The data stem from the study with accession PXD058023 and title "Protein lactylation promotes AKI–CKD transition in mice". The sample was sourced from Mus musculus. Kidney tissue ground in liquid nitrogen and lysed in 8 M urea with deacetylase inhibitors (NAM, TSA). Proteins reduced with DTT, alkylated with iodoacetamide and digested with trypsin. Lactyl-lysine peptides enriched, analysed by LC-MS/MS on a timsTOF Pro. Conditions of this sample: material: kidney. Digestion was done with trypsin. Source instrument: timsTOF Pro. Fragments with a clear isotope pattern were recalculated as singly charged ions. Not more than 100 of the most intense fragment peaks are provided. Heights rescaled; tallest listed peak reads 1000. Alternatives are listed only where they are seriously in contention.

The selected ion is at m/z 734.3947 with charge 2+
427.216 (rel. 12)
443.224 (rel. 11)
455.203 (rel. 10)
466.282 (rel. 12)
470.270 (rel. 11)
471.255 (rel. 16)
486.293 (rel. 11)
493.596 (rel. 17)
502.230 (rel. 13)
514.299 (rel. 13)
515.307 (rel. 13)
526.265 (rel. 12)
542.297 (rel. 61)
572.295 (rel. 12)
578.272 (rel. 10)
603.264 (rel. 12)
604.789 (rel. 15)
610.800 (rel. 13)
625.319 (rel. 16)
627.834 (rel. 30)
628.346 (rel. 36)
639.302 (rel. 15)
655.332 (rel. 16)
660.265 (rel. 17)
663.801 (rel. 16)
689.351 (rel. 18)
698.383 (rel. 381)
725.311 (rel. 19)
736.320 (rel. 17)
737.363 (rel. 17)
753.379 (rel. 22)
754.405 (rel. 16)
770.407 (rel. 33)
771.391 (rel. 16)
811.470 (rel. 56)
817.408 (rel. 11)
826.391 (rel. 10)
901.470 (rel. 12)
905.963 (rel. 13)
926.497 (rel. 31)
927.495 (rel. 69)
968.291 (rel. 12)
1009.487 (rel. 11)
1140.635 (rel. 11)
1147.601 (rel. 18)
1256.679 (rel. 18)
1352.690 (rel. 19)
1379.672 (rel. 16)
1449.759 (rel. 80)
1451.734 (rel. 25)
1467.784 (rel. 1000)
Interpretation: VNNK(+86.04)DLPSPIER 90%
PTMs: hydroxyisobutyrylation on K4
Explained intensity: 71%
Bonds covered: 6 of 11
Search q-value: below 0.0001
Measured neutral mass: 1466.775 Da
Order not fixed by the main ion series: V1-N2, P7-S8, P9-R12
Ion assignments: y4 514.299 | y6 698.383 | y7 811.470 | y8 926.497 | y9 1140.635 | y10(2+) 627.834 | b4 542.297 | b6 770.407 | b5-18 639.302 | b6-17 753.379 | b10-17 1147.601 | precursor 1467.784 | internal NNK(+86.04) 443.224